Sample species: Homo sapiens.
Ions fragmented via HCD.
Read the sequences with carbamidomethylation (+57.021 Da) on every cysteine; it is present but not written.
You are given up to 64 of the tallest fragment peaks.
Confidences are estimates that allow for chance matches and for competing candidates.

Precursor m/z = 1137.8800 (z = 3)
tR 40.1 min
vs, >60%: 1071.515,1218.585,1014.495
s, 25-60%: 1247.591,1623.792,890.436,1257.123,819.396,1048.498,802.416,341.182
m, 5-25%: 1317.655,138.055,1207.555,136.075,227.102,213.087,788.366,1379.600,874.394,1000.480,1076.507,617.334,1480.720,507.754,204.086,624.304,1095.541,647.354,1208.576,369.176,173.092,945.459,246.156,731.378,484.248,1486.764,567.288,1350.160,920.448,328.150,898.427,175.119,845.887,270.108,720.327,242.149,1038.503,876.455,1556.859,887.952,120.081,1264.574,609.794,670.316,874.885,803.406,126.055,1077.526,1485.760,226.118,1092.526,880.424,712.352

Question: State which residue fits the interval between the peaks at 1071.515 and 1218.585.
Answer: gap=147.070; residue=phenylalanine (F); residue mass=147.068

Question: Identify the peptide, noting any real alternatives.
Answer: GDPPPQQVTQTDDPDVGLAYVFGPDANSGQVAR
P(correct): 99%

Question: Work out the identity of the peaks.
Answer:
120.081 → F immonium
136.075 → Y immonium
175.119 → y1
213.087 → internal-DP
226.118 → internal-PQ
242.149 → internal-GLA
246.156 → y2
270.108 → b3
369.176 → internal-PDVG
507.754 → y10++
609.794 → y12++
617.334 → y6
647.354 → internal-PPPQQV
720.327 → b7
731.378 → y7
802.416 → y8
819.396 → b8
920.448 → b9
1014.495 → y10
1048.498 → b10
1071.515 → y11
1218.585 → y12
1264.574 → b12
1317.655 → y13
1379.600 → b13
1480.720 → y14